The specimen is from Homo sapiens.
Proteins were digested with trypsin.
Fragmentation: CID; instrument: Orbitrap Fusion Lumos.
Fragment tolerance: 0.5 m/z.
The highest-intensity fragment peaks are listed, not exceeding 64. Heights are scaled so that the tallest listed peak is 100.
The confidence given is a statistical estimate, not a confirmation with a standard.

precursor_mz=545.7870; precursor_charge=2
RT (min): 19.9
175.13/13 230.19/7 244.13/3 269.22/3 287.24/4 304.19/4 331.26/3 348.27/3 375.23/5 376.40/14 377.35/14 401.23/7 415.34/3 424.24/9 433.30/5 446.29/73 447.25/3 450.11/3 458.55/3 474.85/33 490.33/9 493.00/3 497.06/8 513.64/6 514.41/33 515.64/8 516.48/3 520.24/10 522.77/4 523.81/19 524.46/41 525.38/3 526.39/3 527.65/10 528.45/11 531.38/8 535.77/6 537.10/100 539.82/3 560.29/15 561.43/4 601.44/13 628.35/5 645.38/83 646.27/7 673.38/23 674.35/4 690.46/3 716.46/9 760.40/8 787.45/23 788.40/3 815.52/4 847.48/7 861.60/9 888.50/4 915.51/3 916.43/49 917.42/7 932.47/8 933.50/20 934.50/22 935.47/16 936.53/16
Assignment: (tmt)-TDNINER, 99%
Mods: a TMT 6/10/11-plex tag on the N-terminus
Elemental formula: C41[13C]4H76N13[15N]O17
Calculated monoisotopic mass: 1089.5617 Da
Cleavages seen: 6 of 6
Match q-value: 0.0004
Protein: Intersectin-2 (ITSN2, Q9NZM3)
Organism: Homo sapiens
Precursor neutral mass: 1089.559 Da
Residues whose order the peaks leave open: none
Peaks accounted for: 175.13 = y_1, 287.24 = y_2-NH3, 304.19 = y_2, 331.26 = b_1, 401.23 = y_3-NH3, 446.29 = b_2, 447.25 = b_2 isotope, 531.38 = y_4, 537.10 = p-H2O^2+, 560.29 = b_3, 561.43 = b_3 isotope, 628.35 = y_5-NH3, 645.38 = y_5, 646.27 = y_5 isotope, 673.38 = b_4, 674.35 = b_4 isotope, 760.40 = y_6, 787.45 = b_5, 788.40 = b_5 isotope, 888.50 = a_6, 916.43 = b_6, 917.42 = b_6 isotope